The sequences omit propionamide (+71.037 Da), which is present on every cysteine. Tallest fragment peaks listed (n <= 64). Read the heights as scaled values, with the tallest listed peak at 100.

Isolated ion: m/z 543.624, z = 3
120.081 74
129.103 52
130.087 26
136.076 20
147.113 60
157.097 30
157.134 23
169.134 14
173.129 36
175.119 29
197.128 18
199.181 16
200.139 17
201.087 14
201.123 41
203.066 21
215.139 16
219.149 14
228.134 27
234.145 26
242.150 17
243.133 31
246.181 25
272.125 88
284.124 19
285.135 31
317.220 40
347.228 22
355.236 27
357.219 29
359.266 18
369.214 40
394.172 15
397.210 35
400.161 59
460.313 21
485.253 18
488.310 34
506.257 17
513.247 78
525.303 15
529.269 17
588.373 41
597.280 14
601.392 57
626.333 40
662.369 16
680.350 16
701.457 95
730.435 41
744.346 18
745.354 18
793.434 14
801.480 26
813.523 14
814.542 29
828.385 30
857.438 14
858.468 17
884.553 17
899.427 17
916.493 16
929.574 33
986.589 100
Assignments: 513.247 b4 | 120.081 Imm-F | 147.113 y1 | 400.161 b3 | 601.392 y5 | 129.103 y1-H2O | 730.435 y6 | 626.333 b5 | 488.310 y4 | 285.135 b2 | 828.385 b7 | 130.087 y1-NH3 | 801.480 y7 | 246.181 y2 | 485.253 a4 | 359.266 y3 | 899.427 b8 | 916.493 y8
Call: FHDIISDAEIEIVK (confidence 99%)
Mods: none; Chemical formula: C74H117N17O24; Calculated mass: 1627.8457 Da; Residues whose order the peaks leave open: F1-H2

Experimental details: The biological material was derived from Homo sapiens. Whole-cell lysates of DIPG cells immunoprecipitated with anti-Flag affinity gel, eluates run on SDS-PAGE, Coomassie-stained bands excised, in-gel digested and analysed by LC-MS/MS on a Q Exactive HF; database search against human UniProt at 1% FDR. Sample conditions: material: anti-Flag immunoprecipitate from whole-cell lysate; extract: Flag affinity pull-down, SDS-PAGE gel bands. Proteins were subjected to digestion with trypsin. Acquisition: HCD on Q Exactive HF.